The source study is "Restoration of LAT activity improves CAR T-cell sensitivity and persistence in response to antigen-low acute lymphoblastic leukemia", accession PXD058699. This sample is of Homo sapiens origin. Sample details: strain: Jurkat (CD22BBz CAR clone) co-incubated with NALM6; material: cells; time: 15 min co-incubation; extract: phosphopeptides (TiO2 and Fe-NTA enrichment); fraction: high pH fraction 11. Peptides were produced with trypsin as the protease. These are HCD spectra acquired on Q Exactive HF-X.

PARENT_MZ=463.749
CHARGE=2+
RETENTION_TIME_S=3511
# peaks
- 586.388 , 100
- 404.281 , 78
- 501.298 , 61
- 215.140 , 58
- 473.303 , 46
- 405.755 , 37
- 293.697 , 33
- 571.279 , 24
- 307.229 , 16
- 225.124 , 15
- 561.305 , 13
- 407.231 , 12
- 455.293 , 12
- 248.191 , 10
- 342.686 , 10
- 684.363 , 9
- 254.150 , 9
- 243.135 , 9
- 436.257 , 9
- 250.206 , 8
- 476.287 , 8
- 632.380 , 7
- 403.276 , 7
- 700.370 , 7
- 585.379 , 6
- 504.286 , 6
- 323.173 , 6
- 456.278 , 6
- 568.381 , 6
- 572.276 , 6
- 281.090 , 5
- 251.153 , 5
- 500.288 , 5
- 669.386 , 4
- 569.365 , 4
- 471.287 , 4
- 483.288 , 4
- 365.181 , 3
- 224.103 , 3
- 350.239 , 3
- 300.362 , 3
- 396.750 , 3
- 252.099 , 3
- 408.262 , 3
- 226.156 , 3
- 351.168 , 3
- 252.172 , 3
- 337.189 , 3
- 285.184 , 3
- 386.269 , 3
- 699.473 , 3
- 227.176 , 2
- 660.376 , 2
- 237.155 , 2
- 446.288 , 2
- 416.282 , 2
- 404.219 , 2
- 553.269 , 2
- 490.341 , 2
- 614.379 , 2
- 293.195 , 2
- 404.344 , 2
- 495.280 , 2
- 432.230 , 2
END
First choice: ELLS[Phospho]PGVK[Label:2H(4)] (0.99)
Formula: C38H64[2H]4N9O15P | Backbone bonds with an ion: 5 of 7 | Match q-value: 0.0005 | Source protein: Ubiquitin carboxyl-terminal hydrolase 10 (USP10, Q14694) | Order not fixed by the main ion series: E1-L2, V7-K8
Peaks accounted for:
- a2, 215.140
- b2-H2O, 225.124
- internal-LL, 227.176
- y5-H3PO4++, 237.155
- b2, 243.135
- y2, 250.206
- internal-PGV, 254.150
- internal-LS[Phospho], 281.090
- y6-H3PO4++, 293.697
- y3, 307.229
- y6++, 342.686
- y7-H3PO4++, 350.239
- y4-H2O, 386.269
- y4, 404.281
- y5-H3PO4, 473.303
- y5-H2O, 553.269
- y5, 571.279
- y6-H3PO4, 586.388
- y6, 684.363
- y7-H3PO4, 699.473